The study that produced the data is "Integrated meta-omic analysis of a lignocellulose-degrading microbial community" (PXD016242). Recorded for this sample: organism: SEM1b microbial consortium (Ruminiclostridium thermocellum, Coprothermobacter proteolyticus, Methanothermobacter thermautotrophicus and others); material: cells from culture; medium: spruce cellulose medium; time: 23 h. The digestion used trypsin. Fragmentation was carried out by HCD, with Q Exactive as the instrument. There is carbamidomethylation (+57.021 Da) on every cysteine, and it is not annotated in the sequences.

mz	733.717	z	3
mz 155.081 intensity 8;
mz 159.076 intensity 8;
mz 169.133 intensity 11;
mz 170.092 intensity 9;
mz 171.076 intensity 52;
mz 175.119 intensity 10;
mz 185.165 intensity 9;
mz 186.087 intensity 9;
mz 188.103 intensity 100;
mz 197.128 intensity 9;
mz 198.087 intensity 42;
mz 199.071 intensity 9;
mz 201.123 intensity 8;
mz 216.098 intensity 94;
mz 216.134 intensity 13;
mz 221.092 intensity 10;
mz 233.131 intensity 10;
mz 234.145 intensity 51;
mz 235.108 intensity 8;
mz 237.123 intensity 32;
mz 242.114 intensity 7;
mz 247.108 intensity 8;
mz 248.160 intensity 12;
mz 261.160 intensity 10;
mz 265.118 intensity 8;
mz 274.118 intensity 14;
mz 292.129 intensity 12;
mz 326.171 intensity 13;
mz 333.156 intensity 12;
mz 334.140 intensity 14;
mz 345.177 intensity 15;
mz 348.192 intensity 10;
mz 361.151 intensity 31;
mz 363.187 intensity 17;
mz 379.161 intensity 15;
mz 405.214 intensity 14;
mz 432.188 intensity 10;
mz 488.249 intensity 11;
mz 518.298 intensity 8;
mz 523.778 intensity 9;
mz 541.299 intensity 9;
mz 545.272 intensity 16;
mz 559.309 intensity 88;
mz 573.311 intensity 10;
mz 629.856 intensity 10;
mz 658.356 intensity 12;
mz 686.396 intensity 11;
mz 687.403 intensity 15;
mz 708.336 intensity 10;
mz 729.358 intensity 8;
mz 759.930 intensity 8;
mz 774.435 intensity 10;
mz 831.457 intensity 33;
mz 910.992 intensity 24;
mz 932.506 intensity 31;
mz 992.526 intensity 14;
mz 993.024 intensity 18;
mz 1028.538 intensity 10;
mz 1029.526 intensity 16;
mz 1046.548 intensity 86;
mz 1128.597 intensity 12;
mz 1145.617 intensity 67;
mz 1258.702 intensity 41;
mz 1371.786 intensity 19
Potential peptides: {"NTYGTGSFLLVNTGSKPVESK": 0.99}
Intensity explained: 82% | Cleavages seen: 14 of 20 | Protein match: Glycerol kinase (glpK, B5Y790) | Position in protein: 263-283 | Organism: Coprothermobacter proteolyticus | Measured neutral mass: 2198.129 Da
Assignments: 159.076 int(GT); 169.133 int(PV-CO); 188.103 a2; 197.128 int(PV); 198.087 b2-H2O; 199.071 b2-NH3; 216.098 b2; 216.134 y2-H2O; 221.092 int(YG); 234.145 y2; 235.108 int(SF); 237.123 int(TY-CO); 247.108 int(TY-H2O); 261.160 int(FL); 265.118 int(TY); 274.118 int(GSF-H2O); 292.129 int(GSF); 326.171 int(PVE); 345.177 y3-H2O; 348.192 int(SFL); 361.151 b3-H2O; 363.187 y3; 379.161 b3; 405.214 int(GSFL); 523.778 y10^2; 541.299 y5-H2O; 559.309 y5; 573.311 y11^2; 629.856 y12^2; 686.396 y13^2; 687.403 y6; 759.930 y14^2; 774.435 y7; 831.457 y8; 910.992 y18^2; 932.506 y9; 992.526 y19^2; 993.024 y19^2 13C; 1028.538 y10-H2O; 1029.526 y10-NH3; 1046.548 y10; 1128.597 y11-NH3; 1145.617 y11; 1258.702 y12; 1371.786 y13